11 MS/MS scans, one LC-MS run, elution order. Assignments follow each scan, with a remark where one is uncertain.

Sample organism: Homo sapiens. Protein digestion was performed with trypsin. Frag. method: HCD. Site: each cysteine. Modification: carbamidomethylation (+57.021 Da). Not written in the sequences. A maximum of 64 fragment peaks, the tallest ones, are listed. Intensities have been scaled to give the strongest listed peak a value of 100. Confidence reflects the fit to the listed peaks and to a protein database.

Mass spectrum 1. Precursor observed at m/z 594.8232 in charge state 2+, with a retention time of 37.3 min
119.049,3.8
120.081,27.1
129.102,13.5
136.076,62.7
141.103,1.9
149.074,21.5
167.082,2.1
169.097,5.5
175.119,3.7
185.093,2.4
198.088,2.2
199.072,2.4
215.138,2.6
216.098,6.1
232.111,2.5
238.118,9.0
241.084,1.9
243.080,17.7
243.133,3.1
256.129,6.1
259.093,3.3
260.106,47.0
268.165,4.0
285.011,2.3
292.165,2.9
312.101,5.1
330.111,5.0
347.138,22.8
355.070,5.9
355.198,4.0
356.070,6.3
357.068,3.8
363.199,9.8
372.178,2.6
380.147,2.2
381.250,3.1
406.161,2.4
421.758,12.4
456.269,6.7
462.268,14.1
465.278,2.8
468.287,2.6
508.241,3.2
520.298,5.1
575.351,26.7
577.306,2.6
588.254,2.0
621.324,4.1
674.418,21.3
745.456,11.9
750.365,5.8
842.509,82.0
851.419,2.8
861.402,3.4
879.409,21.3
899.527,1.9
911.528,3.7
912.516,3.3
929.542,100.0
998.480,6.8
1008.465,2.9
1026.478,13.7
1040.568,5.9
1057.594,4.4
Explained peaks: 175.119 = y1+ +R, 363.199 = y3+ +TS, 462.268 = y4+ +V, 575.351 = y5+ +L, 674.418 = y6+ +V, 745.456 = y7+ +A, 842.509 = y8+ +P, 421.758 = y8++, 929.542 = y9+ +S, 465.278 = y9++, 1057.594 = y10+ +Q, 260.106 = b2+ +MQ, 347.138 = b3+ +S, 911.528 = y9-H2O+, 912.516 = y9-NH3+, 456.269 = y9-H2O++, 1040.568 = y10-NH3+, 520.298 = y10-H2O++, 243.080 = b2-NH3+, 330.111 = b3-NH3+, 232.111 = a2+, 141.103 = int. PA-CO, 167.082 = int. SP-H2O, 169.097 = int. PA, 185.093 = int. SP, 198.088 = int. QS-H2O, 216.098 = int. QS, 238.118 = int. SPA-H2O, 256.129 = int. SPA, 268.165 = int. PAV, 355.198 = int. SPAV, 381.250 = int. PAVL
Possible sequences:
1) MQSPAVLVTSR - 0.99
Precursor error: -1.2 ppm
Intensity explained: 65%
From protein: HCLS1-binding protein 3 (HS1BP3, Q53T59)
Residues the ladder does not order: T9-S10

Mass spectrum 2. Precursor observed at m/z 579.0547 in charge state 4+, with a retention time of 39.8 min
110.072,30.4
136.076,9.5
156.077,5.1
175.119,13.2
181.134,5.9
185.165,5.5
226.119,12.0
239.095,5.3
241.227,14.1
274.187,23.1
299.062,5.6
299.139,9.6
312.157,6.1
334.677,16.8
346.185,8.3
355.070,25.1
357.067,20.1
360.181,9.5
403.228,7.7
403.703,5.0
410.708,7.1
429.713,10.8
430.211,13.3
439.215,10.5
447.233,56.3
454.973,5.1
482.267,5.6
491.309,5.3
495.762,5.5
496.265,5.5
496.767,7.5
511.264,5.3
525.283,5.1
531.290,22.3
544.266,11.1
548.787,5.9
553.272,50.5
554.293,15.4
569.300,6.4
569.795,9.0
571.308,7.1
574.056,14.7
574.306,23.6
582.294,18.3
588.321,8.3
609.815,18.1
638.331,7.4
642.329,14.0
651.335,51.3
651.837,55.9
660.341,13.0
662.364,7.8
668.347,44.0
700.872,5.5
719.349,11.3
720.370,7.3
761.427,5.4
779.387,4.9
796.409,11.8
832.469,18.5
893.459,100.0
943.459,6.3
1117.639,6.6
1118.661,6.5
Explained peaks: 175.119 = y1+ +R, 274.187 = y2+ +V, 403.228 = y3+ +E, 531.290 = y4+ +Q, 668.347 = y5+ +H, 334.677 = y5++, 796.409 = y6+ +Q, 893.459 = y7+ +P, 447.233 = y7++, 496.767 = b9++, 779.387 = y6-NH3+, 719.349 = int. PQHQEV, 110.072 = imm H
Possible sequences:
1) RLQN[+0.9840]AHTGLDLTVPQHQEVR - 0.60
2) RLQ[+0.9840]NAHTGLDLTVPQHQEVR - 0.25
From protein: HCLS1-binding protein 3 (HS1BP3, Q53T59)

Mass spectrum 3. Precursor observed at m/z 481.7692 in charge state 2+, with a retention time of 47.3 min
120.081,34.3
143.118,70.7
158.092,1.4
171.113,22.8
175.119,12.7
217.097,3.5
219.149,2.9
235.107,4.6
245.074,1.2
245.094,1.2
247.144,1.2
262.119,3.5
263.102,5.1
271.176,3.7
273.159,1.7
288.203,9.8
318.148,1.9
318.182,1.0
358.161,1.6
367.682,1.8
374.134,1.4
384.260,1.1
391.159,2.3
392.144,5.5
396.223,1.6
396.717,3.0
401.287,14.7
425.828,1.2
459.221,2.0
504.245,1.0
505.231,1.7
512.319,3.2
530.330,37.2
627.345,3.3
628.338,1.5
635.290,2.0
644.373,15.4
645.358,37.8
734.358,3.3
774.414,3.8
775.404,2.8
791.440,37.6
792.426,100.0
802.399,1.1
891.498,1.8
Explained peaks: 175.119 = y1+ +R, 288.203 = y2+ +L, 401.287 = y3+ +I, 530.330 = y4+ +E, 645.358 = y5+ +N[+0.9840], 792.426 = y6+ +F, 396.717 = y6++, 891.498 = y7+ +V, 171.113 = b2+ +AV, 318.182 = b3+ +F, 158.092 = y1-NH3+, 271.176 = y2-NH3+, 384.260 = y3-NH3+, 512.319 = y4-H2O+, 627.345 = y5-H2O+, 774.414 = y6-H2O+, 775.404 = y6-NH3+, 143.118 = a2+, 219.149 = int. VF-CO, 235.107 = int. FN[+0.9840]-CO, 247.144 = int. VF, 263.102 = int. FN[+0.9840], 358.161 = int. N[+0.9840]EI, 374.134 = int. FN[+0.9840]E-H2O, 392.144 = int. FN[+0.9840]E, 505.231 = int. FN[+0.9840]EI, 120.081 = imm F
Possible sequences:
1) AVFN[+0.9840]EILR - 0.99
Precursor error: +0.6 ppm
Intensity explained: 82%
From protein: HCLS1-binding protein 3 (HS1BP3, Q53T59)
Residues the ladder does not order: none

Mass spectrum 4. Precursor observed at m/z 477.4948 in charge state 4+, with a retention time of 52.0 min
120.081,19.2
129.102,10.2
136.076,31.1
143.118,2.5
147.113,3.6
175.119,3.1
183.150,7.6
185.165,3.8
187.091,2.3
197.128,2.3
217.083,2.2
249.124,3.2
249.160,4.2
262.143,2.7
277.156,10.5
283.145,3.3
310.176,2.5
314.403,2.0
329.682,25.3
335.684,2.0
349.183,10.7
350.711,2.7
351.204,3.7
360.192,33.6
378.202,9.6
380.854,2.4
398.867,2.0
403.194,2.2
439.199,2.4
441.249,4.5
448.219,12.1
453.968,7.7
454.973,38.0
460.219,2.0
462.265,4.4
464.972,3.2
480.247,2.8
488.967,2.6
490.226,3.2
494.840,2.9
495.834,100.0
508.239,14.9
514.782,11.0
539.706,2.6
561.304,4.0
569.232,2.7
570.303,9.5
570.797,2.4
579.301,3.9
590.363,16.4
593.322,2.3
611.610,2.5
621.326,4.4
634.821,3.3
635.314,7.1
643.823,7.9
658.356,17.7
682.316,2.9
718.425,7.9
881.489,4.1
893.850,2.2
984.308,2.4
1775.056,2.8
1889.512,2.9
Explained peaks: 175.119 = y1+ +R, 349.183 = y3+ +SS, 462.265 = y4+ +L, 590.363 = y5+ +K, 718.425 = y6+ +Q, 881.489 = y7+ +Y, 441.249 = y7++, 514.782 = y8++ +F, 579.301 = y9++ +E, 643.823 = y10++ +E, 508.239 = b4+, 621.326 = b5+ +I, 350.711 = y6-H2O++, 570.303 = y9-H2O++, 634.821 = y10-H2O++, 635.314 = y10-NH3++, 490.226 = b4-H2O+, 351.204 = a3+, 480.247 = a4+, 439.199 = int. FYQ, 120.081 = imm F, 136.076 = imm Y
Possible sequences:
1) KYSEIEEFYQKLSSR - 0.99
Precursor error: +1.5 ppm
Intensity explained: 33%
From protein: HCLS1-binding protein 3 (HS1BP3, Q53T59)
Residues the ladder does not order: K1-E4

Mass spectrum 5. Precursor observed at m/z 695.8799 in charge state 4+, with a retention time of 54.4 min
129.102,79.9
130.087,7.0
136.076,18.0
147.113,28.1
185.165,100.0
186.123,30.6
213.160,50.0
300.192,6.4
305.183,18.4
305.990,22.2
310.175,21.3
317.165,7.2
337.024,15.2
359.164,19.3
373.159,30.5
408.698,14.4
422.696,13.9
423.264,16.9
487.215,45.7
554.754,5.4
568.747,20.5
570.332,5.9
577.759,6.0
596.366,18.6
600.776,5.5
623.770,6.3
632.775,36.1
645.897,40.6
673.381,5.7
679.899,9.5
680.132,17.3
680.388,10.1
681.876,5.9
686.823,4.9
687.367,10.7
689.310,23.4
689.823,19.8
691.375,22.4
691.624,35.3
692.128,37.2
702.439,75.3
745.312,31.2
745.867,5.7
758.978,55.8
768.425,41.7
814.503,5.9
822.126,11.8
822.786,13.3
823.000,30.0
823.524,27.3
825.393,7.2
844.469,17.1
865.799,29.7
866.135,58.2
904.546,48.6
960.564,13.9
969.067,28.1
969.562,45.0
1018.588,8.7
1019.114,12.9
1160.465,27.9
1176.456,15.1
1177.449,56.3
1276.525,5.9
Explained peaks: 147.113 = y1+ +K, 305.183 = y3+ +SA, 596.366 = y11++, 645.897 = y12++ +V, 702.439 = y13++ +L, 758.978 = y14++ +I, 823.000 = y15++ +Q, 904.546 = y16++ +Y, 969.067 = y17++ +E, 1018.588 = y18++ +V, 822.126 = y22+++, 865.799 = y23+++ +M, 186.123 = b2+ +GK, 317.165 = b3+ +M, 745.312 = b7+, 373.159 = b7++, 422.696 = b8++ +V, 487.215 = b9++ +E, 568.747 = b10++ +Y, 632.775 = b11++ +Q, 689.310 = b12++ +I, 745.867 = b13++ +L, 129.102 = y1-H2O+, 130.087 = y1-NH3+, 814.503 = y15-NH3++, 960.564 = y17-NH3++, 623.770 = b11-H2O++, 691.375 = prec-H2O++++, 691.624 = prec-NH3++++, 185.165 = int. LV-CO, 213.160 = int. LV, 300.192 = int. VVT, 136.076 = imm Y, 866.135 = y23+++ M+1, 969.562 = y17++ M+1
Possible sequences:
1) GKMM[+15.9949]SGHVEYQILVVTRLAAFKSAK - 0.75
2) GKM[+15.9949]MSGHVEYQILVVTRLAAFKSAK - 0.25
From protein: HCLS1-binding protein 3 (HS1BP3, Q53T59)

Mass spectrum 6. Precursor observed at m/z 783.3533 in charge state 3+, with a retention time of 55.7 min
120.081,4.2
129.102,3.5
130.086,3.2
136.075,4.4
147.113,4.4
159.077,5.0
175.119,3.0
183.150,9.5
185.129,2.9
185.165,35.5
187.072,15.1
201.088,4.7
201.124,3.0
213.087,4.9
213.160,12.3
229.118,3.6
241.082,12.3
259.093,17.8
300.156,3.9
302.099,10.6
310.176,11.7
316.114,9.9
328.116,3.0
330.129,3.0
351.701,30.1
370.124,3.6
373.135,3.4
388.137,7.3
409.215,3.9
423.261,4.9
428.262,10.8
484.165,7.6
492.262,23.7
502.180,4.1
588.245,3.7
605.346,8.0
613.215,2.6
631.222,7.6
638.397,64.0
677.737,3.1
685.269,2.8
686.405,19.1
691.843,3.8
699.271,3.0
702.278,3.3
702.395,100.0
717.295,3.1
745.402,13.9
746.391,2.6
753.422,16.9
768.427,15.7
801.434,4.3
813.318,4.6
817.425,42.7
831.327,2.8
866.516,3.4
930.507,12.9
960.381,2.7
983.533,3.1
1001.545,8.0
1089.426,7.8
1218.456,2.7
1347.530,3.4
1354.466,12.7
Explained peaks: 175.119 = y1+ +R, 492.262 = y4+ +GIM[+15.9949], 605.346 = y5+ +L, 702.395 = y6+ +P, 351.701 = y6++, 817.425 = y7+ +D, 409.215 = y7++, 930.507 = y8+ +L, 1001.545 = y9+ +A, 187.072 = b2+ +GE, 302.099 = b3+ +D, 373.135 = b4+ +A, 502.180 = b5+ +E, 631.222 = b6+ +E, 831.327 = b8+ +SL, 960.381 = b9+ +E, 1089.426 = b10+ +E, 1218.456 = b11+ +E, 1347.530 = b12+ +E, 428.262 = y4-CH4SO+, 638.397 = y6-CH4SO+, 753.422 = y7-CH4SO+, 866.516 = y8-CH4SO+, 983.533 = y9-H2O+, 484.165 = b5-H2O+, 613.215 = b6-H2O+, 813.318 = b8-H2O+, 159.077 = a2+, 185.129 = int. AL, 201.088 = int. AE, 201.124 = int. SL, 213.087 = int. DP, 229.118 = int. LD, 241.082 = int. EE-H2O, 259.093 = int. EE, 300.156 = int. ALD, 316.114 = int. EDA, 330.129 = int. AEE, 370.124 = int. EEE-H2O, 388.137 = int. EEE
Possible sequences:
1) GEDAEESLEEEEALDPLGIM[+15.9949]R - 0.99
Precursor error: +0.3 ppm
Intensity explained: 72%
From protein: HCLS1-binding protein 3 (HS1BP3, Q53T59)
Residues the ladder does not order: G1-E2, S7-L8, G18-M20

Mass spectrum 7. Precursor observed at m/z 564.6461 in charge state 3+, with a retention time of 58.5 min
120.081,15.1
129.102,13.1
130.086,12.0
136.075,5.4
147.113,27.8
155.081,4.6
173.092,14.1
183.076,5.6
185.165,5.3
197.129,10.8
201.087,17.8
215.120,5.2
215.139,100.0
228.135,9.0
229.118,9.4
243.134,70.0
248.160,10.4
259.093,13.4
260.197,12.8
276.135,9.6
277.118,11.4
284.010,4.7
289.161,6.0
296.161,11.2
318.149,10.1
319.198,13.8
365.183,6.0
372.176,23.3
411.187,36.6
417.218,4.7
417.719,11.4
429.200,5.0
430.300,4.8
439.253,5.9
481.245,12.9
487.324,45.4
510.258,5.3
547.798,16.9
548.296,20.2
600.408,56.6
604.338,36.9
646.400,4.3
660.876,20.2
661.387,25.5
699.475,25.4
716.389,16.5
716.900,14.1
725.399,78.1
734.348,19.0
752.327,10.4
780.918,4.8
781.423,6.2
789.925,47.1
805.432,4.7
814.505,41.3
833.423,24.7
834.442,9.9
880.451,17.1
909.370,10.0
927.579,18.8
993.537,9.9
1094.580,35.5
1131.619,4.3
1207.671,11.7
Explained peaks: 147.113 = y1+ +K, 248.160 = y2+ +T, 319.198 = y3+ +A, 880.451 = y7+, 993.537 = y8+ +I, 1094.580 = y9+ +T, 547.798 = y9++, 1207.671 = y10+ +I, 604.338 = y10++, 660.876 = y11++ +L, 725.399 = y12++ +E, 789.925 = y13++ +E, 243.134 = b2+ +LE, 372.176 = b3+ +E, 129.102 = y1-H2O+, 130.086 = y1-NH3+, 716.389 = y12-H2O++, 780.918 = y13-H2O++, 215.139 = a2+, 155.081 = int. AT-H2O, 173.092 = int. AT, 183.076 = int. EA-H2O, 201.087 = int. EA, 259.093 = int. EE, 120.081 = imm F, 548.296 = y9++ M+1, 781.423 = y13-H2O++ M+1
Possible sequences:
1) LEELITIFREEATK - 0.99
Precursor error: +1.4 ppm
Intensity explained: 56%
From protein: Mitochondrial tRNA methylthiotransferase CDK5RAP1 (CDK5RAP1, Q96SZ6)
Residues the ladder does not order: F8-E11

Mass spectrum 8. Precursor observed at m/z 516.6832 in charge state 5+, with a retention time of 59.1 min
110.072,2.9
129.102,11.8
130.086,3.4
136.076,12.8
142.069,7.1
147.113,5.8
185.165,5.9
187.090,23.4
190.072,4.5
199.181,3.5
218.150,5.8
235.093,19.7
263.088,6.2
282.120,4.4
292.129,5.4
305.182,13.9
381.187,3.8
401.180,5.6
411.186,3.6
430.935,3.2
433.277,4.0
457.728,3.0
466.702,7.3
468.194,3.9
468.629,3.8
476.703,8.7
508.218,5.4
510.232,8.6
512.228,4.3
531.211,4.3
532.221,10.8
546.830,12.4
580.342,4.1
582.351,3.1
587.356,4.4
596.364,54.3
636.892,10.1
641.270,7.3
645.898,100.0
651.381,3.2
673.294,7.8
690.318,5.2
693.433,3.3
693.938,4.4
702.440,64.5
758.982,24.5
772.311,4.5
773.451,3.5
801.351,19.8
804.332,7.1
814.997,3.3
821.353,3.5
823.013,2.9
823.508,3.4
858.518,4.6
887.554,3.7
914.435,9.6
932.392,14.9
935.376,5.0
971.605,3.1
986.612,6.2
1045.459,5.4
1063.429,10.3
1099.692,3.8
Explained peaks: 147.113 = y1+ +K, 218.150 = y2+ +A, 305.182 = y3+ +S, 433.277 = y4+ +K, 580.342 = y5+ +F, 651.381 = y6+ +A, 546.830 = y10++, 596.364 = y11++ +V, 645.898 = y12++ +V, 430.935 = y12+++, 702.440 = y13++ +L, 468.629 = y13+++, 758.982 = y14++ +I, 823.013 = y15++ +Q, 263.088 = b2+ +MM, 772.311 = b7+, 935.376 = b8+ +Y, 468.194 = b8++, 1063.429 = b9+ +Q, 532.221 = b9++, 129.102 = y1-H2O+, 130.086 = y1-NH3+, 587.356 = y11-H2O++, 636.892 = y12-H2O++, 693.433 = y13-H2O++, 235.093 = a2+, 282.120 = int. SGH, 292.129 = int. YQ, 381.187 = int. SGHV, 110.072 = imm H, 136.076 = imm Y, 693.938 = y13-H2O++ M+1, 823.508 = y15++ M+1
Possible sequences:
1) MMSGHVEYQILVVTRLAAFKSAK - 0.99
Precursor error: +1.3 ppm
Intensity explained: 68%
From protein: HCLS1-binding protein 3 (HS1BP3, Q53T59)
Residues the ladder does not order: S3-E7, T14-A17

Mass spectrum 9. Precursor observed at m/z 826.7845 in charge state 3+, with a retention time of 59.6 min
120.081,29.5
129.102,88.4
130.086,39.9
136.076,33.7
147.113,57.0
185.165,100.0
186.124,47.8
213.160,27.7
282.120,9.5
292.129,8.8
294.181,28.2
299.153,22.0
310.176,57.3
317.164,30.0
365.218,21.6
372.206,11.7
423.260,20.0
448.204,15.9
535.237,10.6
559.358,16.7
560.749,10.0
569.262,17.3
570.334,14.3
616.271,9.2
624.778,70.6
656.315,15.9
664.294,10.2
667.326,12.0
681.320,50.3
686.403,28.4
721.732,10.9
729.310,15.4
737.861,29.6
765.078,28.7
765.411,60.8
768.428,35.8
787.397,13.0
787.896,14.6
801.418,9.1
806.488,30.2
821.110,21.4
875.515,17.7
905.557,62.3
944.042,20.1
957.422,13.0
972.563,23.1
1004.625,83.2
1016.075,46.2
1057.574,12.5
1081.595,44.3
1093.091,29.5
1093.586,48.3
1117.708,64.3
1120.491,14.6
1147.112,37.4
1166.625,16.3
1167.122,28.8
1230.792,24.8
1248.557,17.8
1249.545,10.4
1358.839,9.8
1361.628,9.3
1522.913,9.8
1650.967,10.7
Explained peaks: 147.113 = y1+ +K, 294.181 = y2+ +F, 365.218 = y3+ +A, 806.488 = y7+, 905.557 = y8+ +V, 1004.625 = y9+ +V, 1117.708 = y10+ +L, 559.358 = y10++, 1230.792 = y11+ +I, 1358.839 = y12+ +Q, 1650.967 = y14+ +EY, 875.515 = y15++ +V, 944.042 = y16++ +H, 972.563 = y17++ +G, 1016.075 = y18++ +S, 1081.595 = y19++ +M, 1147.112 = y20++ +M, 765.078 = y20+++, 186.124 = b2+ +GK, 317.164 = b3+ +M, 448.204 = b4+ +M, 535.237 = b5+ +S, 729.310 = b7+ +GH, 957.422 = b9+ +VE, 1120.491 = b10+ +Y, 560.749 = b10++, 1248.557 = b11+ +Q, 624.778 = b11++, 1361.628 = b12+ +I, 681.320 = b12++, 737.861 = b13++ +L, 787.397 = b14++ +V, 1057.574 = b19++, 1093.091 = b20++ +A, 1166.625 = b21++ +F, 129.102 = y1-H2O+, 130.086 = y1-NH3+, 299.153 = b3-H2O+, 616.271 = b11-NH3++, 821.110 = prec-NH3+++, 185.165 = int. LV-CO, 213.160 = int. LV, 282.120 = int. SGH, 292.129 = int. YQ, 120.081 = imm F, 136.076 = imm Y, 765.411 = y20+++ M+1, 787.896 = b14++ M+1, 1093.586 = b20++ M+1, 1167.122 = b21++ M+1
Possible sequences:
1) GKMMSGHVEYQILVVTRLAAFK - 0.99
Precursor error: +1.2 ppm
Intensity explained: 86%
From protein: HCLS1-binding protein 3 (HS1BP3, Q53T59)
Residues the ladder does not order: G1-K2, T16-A19

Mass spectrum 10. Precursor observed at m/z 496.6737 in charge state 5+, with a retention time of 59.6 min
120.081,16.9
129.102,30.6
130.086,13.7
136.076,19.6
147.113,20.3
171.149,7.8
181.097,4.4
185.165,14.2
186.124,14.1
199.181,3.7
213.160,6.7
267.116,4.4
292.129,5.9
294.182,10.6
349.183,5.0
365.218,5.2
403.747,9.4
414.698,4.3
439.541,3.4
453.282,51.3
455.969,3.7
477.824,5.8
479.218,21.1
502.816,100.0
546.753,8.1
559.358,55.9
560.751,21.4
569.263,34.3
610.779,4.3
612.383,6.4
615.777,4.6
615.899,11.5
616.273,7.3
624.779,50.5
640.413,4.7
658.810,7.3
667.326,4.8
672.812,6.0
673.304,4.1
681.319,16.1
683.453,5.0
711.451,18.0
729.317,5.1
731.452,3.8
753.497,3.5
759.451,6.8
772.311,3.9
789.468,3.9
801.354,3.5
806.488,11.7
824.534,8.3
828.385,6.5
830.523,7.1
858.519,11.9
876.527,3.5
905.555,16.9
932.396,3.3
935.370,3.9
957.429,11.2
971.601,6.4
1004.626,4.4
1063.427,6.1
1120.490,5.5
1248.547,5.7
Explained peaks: 147.113 = y1+ +K, 294.182 = y2+ +F, 365.218 = y3+ +A, 806.488 = y7+, 403.747 = y7++, 905.555 = y8+ +V, 453.282 = y8++, 1004.626 = y9+ +V, 502.816 = y9++, 559.358 = y10++ +L, 615.899 = y11++ +I, 186.124 = b2+ +GK, 729.317 = b7+, 828.385 = b8+ +V, 414.698 = b8++, 957.429 = b9+ +E, 479.218 = b9++, 1120.490 = b10+ +Y, 560.751 = b10++, 1248.547 = b11+ +Q, 624.779 = b11++, 681.319 = b12++ +I, 129.102 = y1-H2O+, 130.086 = y1-NH3+, 789.468 = y7-NH3+, 615.777 = b11-H2O++, 672.812 = b12-NH3++, 185.165 = int. LV-CO, 213.160 = int. LV, 292.129 = int. YQ, 120.081 = imm F, 136.076 = imm Y, 616.273 = b11-H2O++ M+1
Possible sequences:
1) GKMMSGHVEYQILVVTRLAAFK as its M+1 isotope - 0.90
Intensity explained: 74%
From protein: HCLS1-binding protein 3 (HS1BP3, Q53T59)
Residues the ladder does not order: G1-K2, M3-H7, T16-A19

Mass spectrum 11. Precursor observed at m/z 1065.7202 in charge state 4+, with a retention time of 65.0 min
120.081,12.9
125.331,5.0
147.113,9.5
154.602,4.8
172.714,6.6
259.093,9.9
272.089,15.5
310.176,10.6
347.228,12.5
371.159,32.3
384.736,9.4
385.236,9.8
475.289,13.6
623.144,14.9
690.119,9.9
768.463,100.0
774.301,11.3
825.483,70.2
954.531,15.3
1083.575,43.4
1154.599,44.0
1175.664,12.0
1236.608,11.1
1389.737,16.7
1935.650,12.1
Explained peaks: 147.113 = y1+ +K, 347.228 = y3+ +SL, 475.289 = y4+ +Q, 768.463 = y7+ +PPV, 384.736 = y7++, 825.483 = y8+ +G, 954.531 = y9+ +E, 1083.575 = y10+ +E, 1154.599 = y11+ +A, 272.089 = b3-H2O+, 371.159 = b4-H2O+, 259.093 = int. EE, 120.081 = imm F
Possible sequences:
1) DSSVLDGTDSQTGNDEEAFDFFEEQDQVAEEGPPVQSLK - 0.60